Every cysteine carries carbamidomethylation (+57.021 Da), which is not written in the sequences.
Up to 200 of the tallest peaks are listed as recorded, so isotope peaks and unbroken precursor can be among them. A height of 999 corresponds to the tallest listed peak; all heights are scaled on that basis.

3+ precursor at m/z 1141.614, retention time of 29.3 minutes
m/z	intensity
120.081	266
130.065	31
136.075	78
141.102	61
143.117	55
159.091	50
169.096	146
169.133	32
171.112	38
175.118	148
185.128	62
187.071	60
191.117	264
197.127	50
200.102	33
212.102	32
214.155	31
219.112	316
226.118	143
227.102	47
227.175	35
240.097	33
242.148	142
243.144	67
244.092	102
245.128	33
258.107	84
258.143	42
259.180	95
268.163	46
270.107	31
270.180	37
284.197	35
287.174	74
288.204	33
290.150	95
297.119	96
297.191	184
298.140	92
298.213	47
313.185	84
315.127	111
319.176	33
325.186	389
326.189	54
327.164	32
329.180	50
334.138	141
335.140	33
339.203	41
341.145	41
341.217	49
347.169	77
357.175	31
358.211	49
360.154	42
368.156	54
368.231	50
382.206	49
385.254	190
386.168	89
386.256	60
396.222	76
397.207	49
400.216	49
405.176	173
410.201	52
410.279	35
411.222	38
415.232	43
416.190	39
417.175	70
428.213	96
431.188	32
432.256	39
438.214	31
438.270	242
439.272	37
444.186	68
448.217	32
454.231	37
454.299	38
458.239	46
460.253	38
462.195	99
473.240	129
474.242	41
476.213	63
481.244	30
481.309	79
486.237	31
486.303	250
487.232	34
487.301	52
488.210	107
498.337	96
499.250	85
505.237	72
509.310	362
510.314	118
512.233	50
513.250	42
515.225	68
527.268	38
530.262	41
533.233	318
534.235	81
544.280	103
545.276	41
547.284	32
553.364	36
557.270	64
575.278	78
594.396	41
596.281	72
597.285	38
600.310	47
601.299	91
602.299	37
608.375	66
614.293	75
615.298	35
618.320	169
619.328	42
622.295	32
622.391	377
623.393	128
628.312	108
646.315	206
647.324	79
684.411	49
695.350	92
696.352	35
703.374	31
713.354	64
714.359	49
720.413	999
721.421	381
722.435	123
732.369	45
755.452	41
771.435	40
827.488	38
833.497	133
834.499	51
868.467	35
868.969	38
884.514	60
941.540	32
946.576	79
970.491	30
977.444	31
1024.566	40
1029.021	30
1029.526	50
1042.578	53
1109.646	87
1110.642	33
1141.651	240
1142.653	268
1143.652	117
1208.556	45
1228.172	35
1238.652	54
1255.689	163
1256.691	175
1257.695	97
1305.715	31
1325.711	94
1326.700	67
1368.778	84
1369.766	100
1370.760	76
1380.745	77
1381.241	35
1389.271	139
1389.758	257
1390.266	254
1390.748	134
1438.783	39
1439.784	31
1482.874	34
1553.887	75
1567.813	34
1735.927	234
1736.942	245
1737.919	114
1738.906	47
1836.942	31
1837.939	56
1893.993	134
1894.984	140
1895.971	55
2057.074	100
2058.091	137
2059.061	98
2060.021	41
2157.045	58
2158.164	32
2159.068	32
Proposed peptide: AFADAGIPAGVIALVYGTPAEISEYLIPHPTIR
Confidence in the match: almost certain
Chemical formula: C160H248N38O45
Calculated mass: 3421.8286 Da
Observed mass: 3421.820 Da
Stretches of unproven order: A1-F2, P8-V11, I12-V15, G17-T18, P19-E21, S23-E24, P28-H29, P30-T31
Interpreted peaks: y1 175.12, y2 288.20, y4 486.30, y6 720.41, y7 833.50, y8 946.58, y9 1109.65, y11 1325.71, y12 1438.78, y15 1735.93, y15²⁺ 868.47, y17 1893.99, y18 2057.07, y18²⁺ 1029.02, y26²⁺ 1389.27, b2 219.11, b3 290.15, b4 405.18, b5 476.21, b6 533.23, b7 646.32, b11 970.49, y26-NH3²⁺ 1380.75, b6-H2O 515.23, b7-H2O 628.31, a2 191.12, a5 448.22, a6 505.24, a7 618.32, int PAG 226.12, int AGI 242.15, int DAG 244.09, int ADA 258.11, int GIP 268.16, int GVI 270.18, int VIA 284.20, int PAE 298.14, int IAL 298.21, int ADAG 315.13, int PAGV 325.19, int GTPA 327.16, int FAD 334.14, int AGIP 339.20, int AGVI 341.22, int DAGI 357.18, int PAEI 411.22, int PAGVI 438.27, int PAGVIA 509.31, F immonium 120.08, Y immonium 136.08, int PAGV iso1 326.19, int FAD iso1 335.14, int PAGVI iso1 439.27, y4 iso1 487.30, int PAGVIA iso1 510.31, b6 iso1 534.24, a7 iso1 619.33, b7 iso1 647.32, y6 iso1 721.42, y7 iso1 834.50, y15²⁺ iso1 868.97, y18²⁺ iso1 1029.53, y9 iso1 1110.64, y26-NH3²⁺ iso1 1381.24, y12 iso1 1439.78, y15 iso1 1736.94, y17 iso1 1894.98, y18 iso1 2058.09

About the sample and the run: Enzyme used for proteolysis: trypsin. The measurements used Q Exactive HF as the mass spectrometer and HCD for fragmentation.